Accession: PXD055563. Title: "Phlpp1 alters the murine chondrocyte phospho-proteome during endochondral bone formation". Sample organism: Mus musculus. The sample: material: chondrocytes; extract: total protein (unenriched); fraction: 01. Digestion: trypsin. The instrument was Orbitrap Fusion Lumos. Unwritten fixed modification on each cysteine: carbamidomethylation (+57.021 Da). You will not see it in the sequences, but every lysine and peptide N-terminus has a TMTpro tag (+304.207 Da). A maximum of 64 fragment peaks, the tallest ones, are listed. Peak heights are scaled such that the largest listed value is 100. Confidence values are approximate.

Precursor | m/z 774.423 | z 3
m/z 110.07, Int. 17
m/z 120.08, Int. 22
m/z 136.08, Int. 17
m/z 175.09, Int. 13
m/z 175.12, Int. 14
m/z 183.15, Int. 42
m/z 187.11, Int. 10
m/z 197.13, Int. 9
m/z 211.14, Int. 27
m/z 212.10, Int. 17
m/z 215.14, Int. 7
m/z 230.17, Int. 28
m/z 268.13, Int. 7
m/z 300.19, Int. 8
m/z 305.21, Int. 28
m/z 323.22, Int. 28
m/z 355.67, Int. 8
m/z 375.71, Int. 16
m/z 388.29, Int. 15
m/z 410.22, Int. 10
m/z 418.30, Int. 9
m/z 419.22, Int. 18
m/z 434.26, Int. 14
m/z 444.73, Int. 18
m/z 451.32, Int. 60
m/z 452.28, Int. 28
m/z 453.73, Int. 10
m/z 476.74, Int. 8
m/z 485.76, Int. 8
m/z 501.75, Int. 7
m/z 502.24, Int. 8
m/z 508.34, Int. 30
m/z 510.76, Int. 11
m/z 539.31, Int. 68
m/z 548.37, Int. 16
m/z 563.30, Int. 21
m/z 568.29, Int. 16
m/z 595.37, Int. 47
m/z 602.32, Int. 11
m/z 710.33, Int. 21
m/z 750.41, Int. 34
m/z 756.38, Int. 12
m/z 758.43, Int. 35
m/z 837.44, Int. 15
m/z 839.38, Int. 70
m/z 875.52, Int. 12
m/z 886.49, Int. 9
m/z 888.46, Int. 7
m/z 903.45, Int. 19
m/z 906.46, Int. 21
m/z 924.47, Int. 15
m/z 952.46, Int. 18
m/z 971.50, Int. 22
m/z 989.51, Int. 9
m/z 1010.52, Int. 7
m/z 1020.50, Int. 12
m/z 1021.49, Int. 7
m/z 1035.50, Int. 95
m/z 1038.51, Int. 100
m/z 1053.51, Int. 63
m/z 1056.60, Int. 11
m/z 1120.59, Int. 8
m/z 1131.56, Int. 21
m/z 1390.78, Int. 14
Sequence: EEM(ox)ELTLVGLQYSGK (confidence 0.99)
Molecular formula: C90[13C]14H171N19[15N]4O33S
Monoisotopic mass: 2320.2481 Da
Explained intensity: 41%
Measured neutral mass: 2320.247 Da
Fragment matches:
mz,ion
1035.50,b6-H2O
839.38,b4
1053.51,b6
451.32,y1
595.37,y3
758.43,y4
508.34,y2
305.21,cleaved tag
710.33,b3
563.30,b2
952.46,b5
136.08,imm Y
924.47,a5
434.26,b1
1056.60,y7
886.49,y5
989.51,b6-CH4SO
888.46,b5-CH4SO